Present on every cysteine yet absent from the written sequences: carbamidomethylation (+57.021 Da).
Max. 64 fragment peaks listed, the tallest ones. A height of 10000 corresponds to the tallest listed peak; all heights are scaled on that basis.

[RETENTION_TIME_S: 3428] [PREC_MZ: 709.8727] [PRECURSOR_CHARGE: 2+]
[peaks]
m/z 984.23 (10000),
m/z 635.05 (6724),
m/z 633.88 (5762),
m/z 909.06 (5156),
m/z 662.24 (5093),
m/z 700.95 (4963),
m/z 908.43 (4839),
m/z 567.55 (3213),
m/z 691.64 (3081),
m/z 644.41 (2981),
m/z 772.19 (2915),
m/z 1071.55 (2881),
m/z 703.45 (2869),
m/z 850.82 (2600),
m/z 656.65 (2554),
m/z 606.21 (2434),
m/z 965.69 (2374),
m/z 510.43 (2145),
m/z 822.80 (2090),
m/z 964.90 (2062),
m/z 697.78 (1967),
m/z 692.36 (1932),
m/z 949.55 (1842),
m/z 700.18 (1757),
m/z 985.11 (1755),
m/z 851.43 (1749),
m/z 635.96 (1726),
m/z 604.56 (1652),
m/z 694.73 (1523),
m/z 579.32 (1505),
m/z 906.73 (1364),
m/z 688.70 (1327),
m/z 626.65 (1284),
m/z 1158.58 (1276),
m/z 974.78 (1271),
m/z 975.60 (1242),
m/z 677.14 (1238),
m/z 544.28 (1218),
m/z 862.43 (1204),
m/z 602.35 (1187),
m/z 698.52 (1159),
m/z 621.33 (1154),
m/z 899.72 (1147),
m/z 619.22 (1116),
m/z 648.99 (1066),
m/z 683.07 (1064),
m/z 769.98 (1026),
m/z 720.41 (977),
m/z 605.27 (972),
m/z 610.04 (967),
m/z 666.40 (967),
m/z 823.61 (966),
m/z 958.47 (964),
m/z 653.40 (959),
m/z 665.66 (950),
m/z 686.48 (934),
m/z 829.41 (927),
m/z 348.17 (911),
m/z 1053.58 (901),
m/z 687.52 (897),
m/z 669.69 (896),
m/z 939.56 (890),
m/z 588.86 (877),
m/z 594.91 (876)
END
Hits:
- ELVQSGKSEISEL (99%)
Mods: none
Chemical formula: C60H103N15O24
Theoretical neutral mass: 1417.7300 Da
Backbone bonds with an ion: 8 of 12
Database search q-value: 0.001
Order not shown by the fragments: E1-L2, V3-Q4, G6-K7, E12-L13
Annotation: 348.17: y3, 588.86: y11^2, 677.14: y6, 700.95: parent-H2O^2, 829.41: b8, 862.43: y8, 949.55: y9, 958.47: b9, 1053.58: b10-H2O, 1071.55: b10, 1158.58: b11

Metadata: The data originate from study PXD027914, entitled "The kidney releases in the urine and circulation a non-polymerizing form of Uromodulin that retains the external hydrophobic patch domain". Sample species: Homo sapiens. The sample: method: Orbitrap Fusion Lumos, chymotrypsin digest, CID. Digestion was done with chymotrypsin. Fragmentation was done with CID. Fragments were measured at unit resolution, so match them within 0.5 m/z.